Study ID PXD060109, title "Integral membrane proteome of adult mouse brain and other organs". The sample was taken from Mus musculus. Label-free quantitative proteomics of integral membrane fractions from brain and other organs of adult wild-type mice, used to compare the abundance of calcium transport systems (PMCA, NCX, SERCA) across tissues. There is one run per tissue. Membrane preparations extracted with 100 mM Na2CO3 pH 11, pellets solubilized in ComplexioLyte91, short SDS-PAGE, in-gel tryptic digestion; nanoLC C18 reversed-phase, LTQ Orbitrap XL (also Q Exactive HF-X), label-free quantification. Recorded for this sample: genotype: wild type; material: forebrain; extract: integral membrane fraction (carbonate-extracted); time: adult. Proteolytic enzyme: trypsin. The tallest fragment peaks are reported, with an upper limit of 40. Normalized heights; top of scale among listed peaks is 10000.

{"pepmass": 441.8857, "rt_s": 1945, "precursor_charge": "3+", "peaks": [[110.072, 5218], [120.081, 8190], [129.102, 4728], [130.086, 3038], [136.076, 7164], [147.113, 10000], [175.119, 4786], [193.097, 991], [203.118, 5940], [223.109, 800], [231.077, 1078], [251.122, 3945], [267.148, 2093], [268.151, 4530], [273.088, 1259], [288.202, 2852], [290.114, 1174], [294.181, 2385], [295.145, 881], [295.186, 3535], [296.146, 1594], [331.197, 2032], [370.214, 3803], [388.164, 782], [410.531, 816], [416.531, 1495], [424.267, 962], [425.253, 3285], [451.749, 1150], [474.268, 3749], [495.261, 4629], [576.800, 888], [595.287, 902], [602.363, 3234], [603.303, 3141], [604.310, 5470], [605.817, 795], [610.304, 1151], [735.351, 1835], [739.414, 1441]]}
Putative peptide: NGYSYHKGELR
Estimated confidence: almost certain, 99%
Formula: C58H86N18O18
Monoisotopic mass: 1322.6367 Da
Error: -1.1 ppm
Share of listed intensity explained: 34%
Cleavages seen: 8 of 10
From protein: Contactin-1 (Cntn1, P12960)
Location: 367-377
Order not shown by the fragments: N1-G2, G8-E9
Assigned peaks: 110.072 is imm. H | 136.076 is imm. Y | 175.119 is y1 | 288.202 is y2 | 370.214 is y6^2 | 388.164 is int SYH | 451.749 is y7^2 | 474.268 is y4 | 495.261 is y8^2 | 576.800 is y9^2 | 602.363 is y5 | 739.414 is y6